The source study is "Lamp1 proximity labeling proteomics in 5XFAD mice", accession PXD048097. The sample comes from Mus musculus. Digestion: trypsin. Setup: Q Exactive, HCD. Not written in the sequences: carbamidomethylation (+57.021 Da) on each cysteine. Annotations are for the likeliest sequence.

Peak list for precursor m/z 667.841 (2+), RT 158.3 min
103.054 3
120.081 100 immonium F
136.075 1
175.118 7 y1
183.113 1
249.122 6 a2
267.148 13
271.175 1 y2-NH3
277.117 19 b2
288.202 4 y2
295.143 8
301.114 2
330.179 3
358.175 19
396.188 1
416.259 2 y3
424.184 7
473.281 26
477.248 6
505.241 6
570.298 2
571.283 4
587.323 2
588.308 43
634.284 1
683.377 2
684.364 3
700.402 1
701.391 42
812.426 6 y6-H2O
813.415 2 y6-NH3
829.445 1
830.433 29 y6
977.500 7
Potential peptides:
1) EFDIEREQLR, probability 95%
PTMs: none
Cleavages seen: 5 of 9
From protein: CTTNBP2 N-terminal-like protein (Cttnbp2nl, Q99LJ0)
Protein positions: 241-250
Taxon: Mus musculus
Order not fixed by the main ion series: E1-F2, D3-I4, E5-E7